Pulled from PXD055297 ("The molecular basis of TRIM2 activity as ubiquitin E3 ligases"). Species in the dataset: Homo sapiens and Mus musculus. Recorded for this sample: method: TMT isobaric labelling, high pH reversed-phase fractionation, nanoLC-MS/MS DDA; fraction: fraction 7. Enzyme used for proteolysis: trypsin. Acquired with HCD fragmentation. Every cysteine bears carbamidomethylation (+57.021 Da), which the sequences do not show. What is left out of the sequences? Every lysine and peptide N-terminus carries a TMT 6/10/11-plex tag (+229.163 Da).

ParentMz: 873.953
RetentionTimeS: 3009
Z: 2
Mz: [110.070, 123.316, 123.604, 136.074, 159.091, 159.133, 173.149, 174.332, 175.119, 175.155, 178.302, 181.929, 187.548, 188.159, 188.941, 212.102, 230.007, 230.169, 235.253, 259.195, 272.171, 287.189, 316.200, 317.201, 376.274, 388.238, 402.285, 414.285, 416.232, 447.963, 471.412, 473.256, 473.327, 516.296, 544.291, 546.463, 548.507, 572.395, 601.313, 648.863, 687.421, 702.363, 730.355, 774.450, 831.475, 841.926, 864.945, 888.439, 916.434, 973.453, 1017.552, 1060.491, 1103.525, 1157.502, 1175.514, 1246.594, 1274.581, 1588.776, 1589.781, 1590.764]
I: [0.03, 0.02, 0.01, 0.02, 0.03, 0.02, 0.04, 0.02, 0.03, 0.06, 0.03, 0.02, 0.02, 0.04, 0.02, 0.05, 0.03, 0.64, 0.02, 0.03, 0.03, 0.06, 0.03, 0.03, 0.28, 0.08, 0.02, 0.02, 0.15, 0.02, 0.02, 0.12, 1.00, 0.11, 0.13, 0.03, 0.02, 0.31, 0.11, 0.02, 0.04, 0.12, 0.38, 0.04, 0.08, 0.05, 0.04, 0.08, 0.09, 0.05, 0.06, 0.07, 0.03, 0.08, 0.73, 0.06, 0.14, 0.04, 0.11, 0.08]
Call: GEGAGEWGSDVPK, 0.99
Theoretical neutral mass: 1745.8990 Da | Explained intensity: 83% | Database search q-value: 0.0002 | From protein: non-specific serine/threonine protein kinase (Lmtk3, A0A3B2WCD2) | Position in protein: 911-923 | Species: Mus musculus | Order not shown by the fragments: none
Identified fragments: y2 (473.327) | b10 (1175.514) | tag ion (230.169) | b6 (730.355) | y3 (572.395) | y1 (376.274) | b2 (416.232) | b11 (1274.581) | b4 (544.291) | b3 (473.256) | a6 (702.363) | a4 (516.296) | b5 (601.313) | b7 (916.434) | a7 (888.439) | y6 (831.475) | a2 (388.238) | b10-H2O (1157.502) | b9 (1060.491) | a11 (1246.594) | b1 (287.189) | y7 (1017.552) | b8 (973.453) | y5 (774.450) | prec-H2O²⁺ (864.945) | y4 (687.421) | imm. W (159.091) | a1 (259.195)